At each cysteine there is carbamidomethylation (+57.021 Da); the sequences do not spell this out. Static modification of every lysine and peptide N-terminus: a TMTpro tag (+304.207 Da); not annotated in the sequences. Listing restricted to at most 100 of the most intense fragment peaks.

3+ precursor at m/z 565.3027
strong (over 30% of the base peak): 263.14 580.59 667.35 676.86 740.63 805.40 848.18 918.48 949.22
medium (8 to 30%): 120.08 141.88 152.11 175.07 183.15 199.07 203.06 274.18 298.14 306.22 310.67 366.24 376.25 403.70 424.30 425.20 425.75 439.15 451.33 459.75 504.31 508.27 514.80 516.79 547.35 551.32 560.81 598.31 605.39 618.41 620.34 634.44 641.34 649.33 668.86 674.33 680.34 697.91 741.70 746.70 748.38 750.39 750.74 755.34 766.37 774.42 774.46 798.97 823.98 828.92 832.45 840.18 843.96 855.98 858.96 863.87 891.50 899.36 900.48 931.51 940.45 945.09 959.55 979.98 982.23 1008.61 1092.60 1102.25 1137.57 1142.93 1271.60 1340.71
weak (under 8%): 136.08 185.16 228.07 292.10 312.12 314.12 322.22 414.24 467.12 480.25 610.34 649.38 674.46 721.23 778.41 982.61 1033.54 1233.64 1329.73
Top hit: AQDEGLLSDVVPF (99%)
Elemental formula: C70[13C]7H121N15[15N]2O25; Calculated monoisotopic mass: 1692.8895 Da; Intensity explained: 18%; Protein's organism: Homo sapiens; Observed mass: 1692.886 Da; Residues whose order the peaks leave open: D3-E4, L7-V11, P12-F13
Matched peaks: 120.08 immonium F; 263.14 y2; 376.25 b1; 504.31 b2; 748.38 b4; 805.40 b5; 918.48 b6

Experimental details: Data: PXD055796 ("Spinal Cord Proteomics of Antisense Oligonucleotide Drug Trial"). Sampled organism(s): Homo sapiens. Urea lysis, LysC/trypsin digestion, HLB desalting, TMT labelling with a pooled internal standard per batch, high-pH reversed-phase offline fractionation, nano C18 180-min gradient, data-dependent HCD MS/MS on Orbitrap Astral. The sample: run type: fraction series; material: spinal cord tissue; extract: high-pH reversed-phase peptide fraction; fraction: 57. The peptides come from proteins digested with trypsin. Precursors were fragmented using HCD; instrument: Orbitrap Astral.